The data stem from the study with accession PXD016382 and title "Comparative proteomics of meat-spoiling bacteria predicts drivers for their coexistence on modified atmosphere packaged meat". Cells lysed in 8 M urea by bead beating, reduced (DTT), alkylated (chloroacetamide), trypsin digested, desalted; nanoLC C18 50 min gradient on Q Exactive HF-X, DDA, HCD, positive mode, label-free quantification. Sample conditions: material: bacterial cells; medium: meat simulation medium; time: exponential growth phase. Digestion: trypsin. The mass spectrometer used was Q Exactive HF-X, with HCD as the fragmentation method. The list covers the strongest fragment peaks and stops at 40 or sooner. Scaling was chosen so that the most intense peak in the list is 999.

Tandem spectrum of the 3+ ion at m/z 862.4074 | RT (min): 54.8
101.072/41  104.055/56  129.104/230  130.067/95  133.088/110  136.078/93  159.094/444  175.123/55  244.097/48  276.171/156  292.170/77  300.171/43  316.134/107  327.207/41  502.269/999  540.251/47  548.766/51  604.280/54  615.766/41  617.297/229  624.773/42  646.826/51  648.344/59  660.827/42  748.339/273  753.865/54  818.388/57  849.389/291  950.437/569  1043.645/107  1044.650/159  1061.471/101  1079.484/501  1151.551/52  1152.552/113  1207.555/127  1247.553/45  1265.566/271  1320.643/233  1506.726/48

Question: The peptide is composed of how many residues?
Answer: It has 22 residues.

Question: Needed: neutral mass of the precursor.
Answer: Neutral mass: 2584.200 Da; formula: (m/z − 1.00728) × 3.

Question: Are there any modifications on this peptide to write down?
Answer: No, none to report.

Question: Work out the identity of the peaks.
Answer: 175.123 [y(1) +R], 276.171 [y(2) +T], 502.269 [y(4) +PE], 617.297 [y(5) +D], 748.339 [y(6) +M], 849.389 [y(7) +T], 950.437 [y(8) +T], 1265.566 [y(10) +WE], 292.170 [b(2) +YK], 648.344 [b(6)], 540.251 [b(10)(2+)], 1207.555 [b(11) +Q], 604.280 [b(11)(2+)], 1320.643 [b(12) +L], 660.827 [b(12)(2+)], 1506.726 [b(13) +W], 753.865 [b(13)(2+)], 818.388 [b(14)(2+) +E], 1247.553 [y(10)-18], 624.773 [y(10)-17(2+)], 244.097 [internal-DQ], 316.134 [internal-WE], 101.072 [imm(Q)], 104.055 [imm(M)], 136.078 [imm(Y)], 159.094 [imm(W)]

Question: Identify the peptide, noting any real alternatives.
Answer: YKGLGEMNADQLWETTMDPETR
Confidence: firm

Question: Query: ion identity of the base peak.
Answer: m/z 502.269, ion y(4), the last 4 residues (PETR), charge 1+.

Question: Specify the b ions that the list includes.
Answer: b2, b6, b10, b11, b12, b13 and b14.

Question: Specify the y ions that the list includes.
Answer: y1, y2, y4, y5, y6, y7, y8 and y10.

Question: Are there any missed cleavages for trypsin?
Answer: The number of missed sites is 1: after K2.